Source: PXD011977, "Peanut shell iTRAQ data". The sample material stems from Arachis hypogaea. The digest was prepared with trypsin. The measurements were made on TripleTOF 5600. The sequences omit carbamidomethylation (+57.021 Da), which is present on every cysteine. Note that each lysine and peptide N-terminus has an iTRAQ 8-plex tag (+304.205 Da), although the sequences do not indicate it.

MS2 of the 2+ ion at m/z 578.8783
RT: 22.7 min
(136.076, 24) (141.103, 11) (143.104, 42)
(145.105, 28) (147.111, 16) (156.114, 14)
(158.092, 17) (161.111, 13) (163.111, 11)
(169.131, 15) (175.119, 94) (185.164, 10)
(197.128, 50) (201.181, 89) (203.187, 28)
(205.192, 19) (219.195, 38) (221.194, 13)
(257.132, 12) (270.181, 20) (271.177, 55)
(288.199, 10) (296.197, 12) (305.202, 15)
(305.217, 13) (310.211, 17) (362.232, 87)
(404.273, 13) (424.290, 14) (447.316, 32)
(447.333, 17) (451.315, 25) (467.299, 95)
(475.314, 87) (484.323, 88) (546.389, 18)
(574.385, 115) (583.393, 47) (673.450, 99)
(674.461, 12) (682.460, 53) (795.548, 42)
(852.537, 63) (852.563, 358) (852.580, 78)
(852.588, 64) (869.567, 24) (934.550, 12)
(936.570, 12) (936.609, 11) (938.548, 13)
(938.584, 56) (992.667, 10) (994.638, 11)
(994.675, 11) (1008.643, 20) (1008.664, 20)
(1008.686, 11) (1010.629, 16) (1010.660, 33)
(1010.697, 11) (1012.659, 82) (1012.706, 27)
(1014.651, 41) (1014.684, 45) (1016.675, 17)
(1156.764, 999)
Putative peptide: GLVVPVIR (90%); alternatively GLVVPVLR (5%)
PTMs: only the fixed ones | Elemental formula: C47[13C]7H97N14[15N]O12 | Monoisotopic mass: 1155.7646 Da | Precursor error: -19.5 ppm | Intensity explained: 56%
Identified fragments (top candidate): {"158.092": "y1-NH3", "175.119": "y1", "271.177": "y2-NH3", "288.199": "y2", "296.197": "internal VVP", "305.217": "cleaved tag", "310.211": "internal PVI", "362.232": "b1", "447.316": "a2", "467.299": "y4-NH3", "475.314": "b2", "484.323": "y4", "546.389": "a3", "574.385": "b3", "583.393": "y5", "673.450": "b4", "674.461": "b4 isotope", "682.460": "y6", "795.548": "y7", "869.567": "b6", "1156.764": "precursor"}